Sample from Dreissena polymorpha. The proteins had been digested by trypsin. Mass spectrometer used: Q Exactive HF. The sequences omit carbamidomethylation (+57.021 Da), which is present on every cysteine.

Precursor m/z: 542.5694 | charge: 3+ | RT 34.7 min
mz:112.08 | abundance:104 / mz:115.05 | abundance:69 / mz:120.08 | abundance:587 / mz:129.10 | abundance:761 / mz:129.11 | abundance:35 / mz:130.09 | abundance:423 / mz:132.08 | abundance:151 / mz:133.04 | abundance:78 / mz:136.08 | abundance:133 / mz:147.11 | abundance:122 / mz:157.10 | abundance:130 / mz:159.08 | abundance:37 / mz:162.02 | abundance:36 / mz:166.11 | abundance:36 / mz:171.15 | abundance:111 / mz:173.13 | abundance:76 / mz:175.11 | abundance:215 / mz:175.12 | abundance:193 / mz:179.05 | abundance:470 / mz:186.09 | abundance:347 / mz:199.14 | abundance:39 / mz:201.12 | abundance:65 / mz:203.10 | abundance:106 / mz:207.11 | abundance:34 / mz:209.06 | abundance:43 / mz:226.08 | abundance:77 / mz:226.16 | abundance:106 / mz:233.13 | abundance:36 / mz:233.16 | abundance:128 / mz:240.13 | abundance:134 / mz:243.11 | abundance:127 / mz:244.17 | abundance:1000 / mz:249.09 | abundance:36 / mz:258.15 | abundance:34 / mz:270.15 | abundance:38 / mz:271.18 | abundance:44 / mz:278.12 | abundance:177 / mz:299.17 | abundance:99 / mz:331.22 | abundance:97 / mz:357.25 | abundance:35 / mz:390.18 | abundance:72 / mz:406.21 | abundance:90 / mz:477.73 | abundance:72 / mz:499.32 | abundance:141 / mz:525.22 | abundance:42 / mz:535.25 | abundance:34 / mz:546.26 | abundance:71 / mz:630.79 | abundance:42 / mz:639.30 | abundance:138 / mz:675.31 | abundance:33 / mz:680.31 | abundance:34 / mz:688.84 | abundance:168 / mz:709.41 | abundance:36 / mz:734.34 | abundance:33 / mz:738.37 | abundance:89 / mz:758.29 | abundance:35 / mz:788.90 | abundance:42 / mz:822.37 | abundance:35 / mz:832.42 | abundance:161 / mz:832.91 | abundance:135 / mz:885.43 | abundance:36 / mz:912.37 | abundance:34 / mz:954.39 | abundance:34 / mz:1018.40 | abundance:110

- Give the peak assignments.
  m/z 179.05: y1
m/z 278.12: y2
m/z 406.21: y3
m/z 535.25: y4
m/z 912.37: y7
m/z 525.22: y8++
m/z 203.10: b2
m/z 390.18: y6-H2O++
m/z 175.11: a2
m/z 120.08: Imm-F
m/z 133.04: Imm-C(cam)

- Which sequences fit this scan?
  1. TTM(ox)INHDDFQ(deam)KVC (prob. 98%)

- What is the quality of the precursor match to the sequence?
  Taking 542.5693 as the calculated m/z, the error equals +0.1 ppm.